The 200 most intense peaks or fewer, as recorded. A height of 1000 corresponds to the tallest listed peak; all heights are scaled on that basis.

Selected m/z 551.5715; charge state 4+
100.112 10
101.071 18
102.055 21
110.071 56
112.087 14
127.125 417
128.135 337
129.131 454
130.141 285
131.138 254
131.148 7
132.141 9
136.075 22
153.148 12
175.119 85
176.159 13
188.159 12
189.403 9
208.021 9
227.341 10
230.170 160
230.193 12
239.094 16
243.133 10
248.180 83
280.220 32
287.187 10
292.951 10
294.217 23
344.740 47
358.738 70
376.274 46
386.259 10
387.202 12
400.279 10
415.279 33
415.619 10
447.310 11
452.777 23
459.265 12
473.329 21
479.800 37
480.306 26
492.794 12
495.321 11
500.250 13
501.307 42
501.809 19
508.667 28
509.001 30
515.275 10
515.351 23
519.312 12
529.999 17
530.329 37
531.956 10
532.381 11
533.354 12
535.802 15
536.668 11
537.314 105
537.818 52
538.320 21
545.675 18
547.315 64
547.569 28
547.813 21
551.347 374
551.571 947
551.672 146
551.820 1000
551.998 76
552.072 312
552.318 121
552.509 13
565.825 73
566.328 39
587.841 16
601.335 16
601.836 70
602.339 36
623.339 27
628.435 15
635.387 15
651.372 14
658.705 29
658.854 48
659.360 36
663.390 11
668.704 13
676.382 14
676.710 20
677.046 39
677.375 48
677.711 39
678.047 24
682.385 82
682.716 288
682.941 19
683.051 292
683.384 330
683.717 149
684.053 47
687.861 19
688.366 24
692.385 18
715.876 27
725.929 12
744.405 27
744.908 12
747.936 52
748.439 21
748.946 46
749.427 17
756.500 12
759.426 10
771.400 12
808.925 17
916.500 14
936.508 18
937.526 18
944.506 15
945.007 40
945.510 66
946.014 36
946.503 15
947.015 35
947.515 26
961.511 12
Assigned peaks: 175.119: y1+; 532.381: y2+; 501.307: y6++; 565.825: y7++; 623.339: y8++; 687.861: y9++; 744.405: y10++; 808.925: y11++; 294.217: b1++; 358.738: b2++; 415.279: b3++; 479.800: b4++; 537.314: b5++; 601.836: b6++; 658.854: b7++; 715.876: b8++; 515.351: y2-NH3+; 628.435: y3-NH3+; 492.794: y6-NH3++; 771.400: b9-NH3++; 547.315: parent-NH3++++; 551.571: parent++++; 101.071: imm Q; 102.055: imm E; 112.087: imm R-NH3; 230.170: intact tag; 127.125: tag reporter; 128.135: tag reporter; 129.131: tag reporter; 130.141: tag reporter; 131.138: tag reporter; 131.148: tag reporter; 132.141: tag reporter 13C; 480.306: b4++ 13C; 501.809: y6++ 13C; 537.818: b5++ 13C; 538.320: b5++ 13C2; 547.569: parent-NH3++++ 13C; 551.820: parent++++ 13C; 552.072: parent++++ 13C2; 552.318: parent++++ 13C3; 566.328: y7++ 13C; 602.339: b6++ 13C; 659.360: b7++ 13C; 688.366: y9++ 13C; 744.908: y10++ 13C
Shortlist: {"[+229.1629]-K[+229.1629]ELEDENNQLK[+229.1629]R": "confident"}
Mods: a TMT 6/10/11-plex tag on the N-terminus, a TMT 6/10/11-plex tag on K1 and a TMT 6/10/11-plex tag on K11 | Precursor error: -0.4 ppm | Cleavages seen: 10 of 11 | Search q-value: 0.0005 | Source protein: Desmoplakin (DSP, A0A8V0Y884) | Residues: 1503-1514 | Protein's organism: Gallus gallus | Precursor neutral mass: 2202.257 Da

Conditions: The sample comes from Gallus gallus. The sample: strain: specific-pathogen-free chicken; material: bursa of Fabricius; fraction: 8. Proteolysis was carried out with trypsin. These are HCD spectra acquired on Q Exactive Plus.